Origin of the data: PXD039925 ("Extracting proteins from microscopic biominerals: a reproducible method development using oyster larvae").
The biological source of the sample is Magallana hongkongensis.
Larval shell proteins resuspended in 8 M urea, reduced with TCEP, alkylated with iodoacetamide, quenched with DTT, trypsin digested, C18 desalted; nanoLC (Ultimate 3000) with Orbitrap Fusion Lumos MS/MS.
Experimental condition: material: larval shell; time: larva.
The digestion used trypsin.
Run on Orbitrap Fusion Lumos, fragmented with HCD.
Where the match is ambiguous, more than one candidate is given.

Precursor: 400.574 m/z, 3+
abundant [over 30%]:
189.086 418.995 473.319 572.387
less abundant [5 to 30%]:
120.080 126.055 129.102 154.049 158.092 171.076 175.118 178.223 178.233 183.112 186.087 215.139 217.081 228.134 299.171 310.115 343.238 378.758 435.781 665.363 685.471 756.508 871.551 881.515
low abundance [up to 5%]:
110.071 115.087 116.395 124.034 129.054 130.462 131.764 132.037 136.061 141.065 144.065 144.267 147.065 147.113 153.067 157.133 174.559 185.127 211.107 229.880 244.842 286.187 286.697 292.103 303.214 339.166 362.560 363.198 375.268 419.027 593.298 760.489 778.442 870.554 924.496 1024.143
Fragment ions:
* 157.133 = internal-AI-CO
* 158.092 = y1-NH3
* 175.118 = y1
* 185.127 = internal-AI
* 186.087 = internal-NA
* 189.086 = a2
* 217.081 = b2
* 228.134 = internal-LN
* 286.187 = y2-NH3
* 286.697 = y5++
* 299.171 = internal-LNA
* 303.214 = y2
* 343.238 = y6++
* 378.758 = y7++
* 435.781 = y8++
* 473.319 = y4
* 572.387 = y5
* 685.471 = y6
* 756.508 = y7
* 870.554 = y8
Rank 1: SELNAIVGIKR
Assignment confidence: secure
PTMs: none | Calculated monoisotopic mass: 1198.7034 Da | Share of listed intensity explained: 50% | Bonds covered: 8 of 10 | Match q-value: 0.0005 | From protein: Uncharacterized protein (A0A8W8KSL7) | Residues: 1326-1336 | Measured neutral mass: 1198.700 Da